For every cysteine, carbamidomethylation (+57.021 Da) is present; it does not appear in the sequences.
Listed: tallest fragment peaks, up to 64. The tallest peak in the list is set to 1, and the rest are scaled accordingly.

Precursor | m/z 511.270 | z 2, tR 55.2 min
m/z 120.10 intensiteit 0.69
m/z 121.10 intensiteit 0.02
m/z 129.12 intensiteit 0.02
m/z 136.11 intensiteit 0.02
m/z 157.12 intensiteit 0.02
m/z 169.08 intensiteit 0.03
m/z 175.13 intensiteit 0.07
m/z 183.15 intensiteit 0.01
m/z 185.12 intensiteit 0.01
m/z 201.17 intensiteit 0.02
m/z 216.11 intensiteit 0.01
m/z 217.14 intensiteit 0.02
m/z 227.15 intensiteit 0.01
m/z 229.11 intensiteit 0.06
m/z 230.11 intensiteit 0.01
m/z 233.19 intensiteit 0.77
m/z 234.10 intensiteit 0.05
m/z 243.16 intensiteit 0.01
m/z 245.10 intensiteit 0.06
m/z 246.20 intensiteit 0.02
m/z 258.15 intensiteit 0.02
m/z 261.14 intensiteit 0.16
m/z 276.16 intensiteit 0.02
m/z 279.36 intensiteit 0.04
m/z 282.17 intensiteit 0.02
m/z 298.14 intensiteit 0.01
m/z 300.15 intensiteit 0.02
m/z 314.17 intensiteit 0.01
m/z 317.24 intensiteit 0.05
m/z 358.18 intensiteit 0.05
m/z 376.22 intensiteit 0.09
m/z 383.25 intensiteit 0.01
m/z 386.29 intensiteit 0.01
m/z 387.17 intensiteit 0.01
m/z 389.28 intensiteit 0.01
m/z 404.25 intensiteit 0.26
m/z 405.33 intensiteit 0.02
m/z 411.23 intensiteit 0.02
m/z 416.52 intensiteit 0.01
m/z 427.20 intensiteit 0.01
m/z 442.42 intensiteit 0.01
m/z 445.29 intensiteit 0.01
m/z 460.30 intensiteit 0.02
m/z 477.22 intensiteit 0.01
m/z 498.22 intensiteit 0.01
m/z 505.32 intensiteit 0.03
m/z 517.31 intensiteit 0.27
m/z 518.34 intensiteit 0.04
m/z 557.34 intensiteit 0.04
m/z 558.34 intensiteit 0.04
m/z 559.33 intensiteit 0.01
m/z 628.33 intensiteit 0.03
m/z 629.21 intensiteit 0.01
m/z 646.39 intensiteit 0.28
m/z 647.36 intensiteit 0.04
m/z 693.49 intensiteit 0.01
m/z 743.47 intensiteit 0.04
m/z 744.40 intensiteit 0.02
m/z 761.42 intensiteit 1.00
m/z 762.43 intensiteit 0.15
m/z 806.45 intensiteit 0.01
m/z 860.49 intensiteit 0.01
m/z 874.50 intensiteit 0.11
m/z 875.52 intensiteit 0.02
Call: FLDELSAAR - confident, 99%
Modified residues: none; Calculated mass: 1020.5240 Da; Explained intensity: 71%; Bond coverage: 8 of 8; Source protein: DUF2076 domain-containing protein (N4G62_00250, A0ABU5LKJ9); Position in protein: 12-20
Peak identities:
m/z 120.10 intensiteit 0.69 ?
m/z 121.10 intensiteit 0.02 ?
m/z 129.12 intensiteit 0.02 ?
m/z 136.11 intensiteit 0.02 ?
m/z 157.12 intensiteit 0.02 y1-H2O
m/z 169.08 intensiteit 0.03 ?
m/z 175.13 intensiteit 0.07 y1
m/z 183.15 intensiteit 0.01 ?
m/z 185.12 intensiteit 0.01 ?
m/z 201.17 intensiteit 0.02 ?
m/z 216.11 intensiteit 0.01 ?
m/z 217.14 intensiteit 0.02 ?
m/z 227.15 intensiteit 0.01 ?
m/z 229.11 intensiteit 0.06 y2-NH3
m/z 230.11 intensiteit 0.01 ?
m/z 233.19 intensiteit 0.77 a2
m/z 234.10 intensiteit 0.05 ?
m/z 243.16 intensiteit 0.01 ?
m/z 245.10 intensiteit 0.06 ?
m/z 246.20 intensiteit 0.02 y2
m/z 258.15 intensiteit 0.02 ?
m/z 261.14 intensiteit 0.16 b2
m/z 276.16 intensiteit 0.02 ?
m/z 279.36 intensiteit 0.04 ?
m/z 282.17 intensiteit 0.02 ?
m/z 298.14 intensiteit 0.01 ?
m/z 300.15 intensiteit 0.02 ?
m/z 314.17 intensiteit 0.01 ?
m/z 317.24 intensiteit 0.05 y3
m/z 358.18 intensiteit 0.05 b3-H2O
m/z 376.22 intensiteit 0.09 b3
m/z 383.25 intensiteit 0.01 ?
m/z 386.29 intensiteit 0.01 ?
m/z 387.17 intensiteit 0.01 ?
m/z 389.28 intensiteit 0.01 ?
m/z 404.25 intensiteit 0.26 y4
m/z 405.33 intensiteit 0.02 y4 iso1
m/z 411.23 intensiteit 0.02 ?
m/z 416.52 intensiteit 0.01 ?
m/z 427.20 intensiteit 0.01 ?
m/z 442.42 intensiteit 0.01 ?
m/z 445.29 intensiteit 0.01 ?
m/z 460.30 intensiteit 0.02 ?
m/z 477.22 intensiteit 0.01 ?
m/z 498.22 intensiteit 0.01 ?
m/z 505.32 intensiteit 0.03 b4
m/z 517.31 intensiteit 0.27 y5
m/z 518.34 intensiteit 0.04 y5 iso1
m/z 557.34 intensiteit 0.04 ?
m/z 558.34 intensiteit 0.04 ?
m/z 559.33 intensiteit 0.01 ?
m/z 628.33 intensiteit 0.03 y6-H2O
m/z 629.21 intensiteit 0.01 y6-H2O iso1
m/z 646.39 intensiteit 0.28 y6
m/z 647.36 intensiteit 0.04 y6 iso1
m/z 693.49 intensiteit 0.01 ?
m/z 743.47 intensiteit 0.04 y7-H2O
m/z 744.40 intensiteit 0.02 ?
m/z 761.42 intensiteit 1.00 y7
m/z 762.43 intensiteit 0.15 y7 iso1
m/z 806.45 intensiteit 0.01 ?
m/z 860.49 intensiteit 0.01 ?
m/z 874.50 intensiteit 0.11 y8
m/z 875.52 intensiteit 0.02 y8 iso1

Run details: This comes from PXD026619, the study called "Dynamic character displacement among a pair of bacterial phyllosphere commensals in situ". Organisms in this study: Rhizobium sp. Leaf68 and Sphingomonas sp. Leaf257. Digestion: trypsin. Acquisition details: instrument Orbitrap Fusion, fragmentation HCD. Fragment tolerance: 0.5 m/z.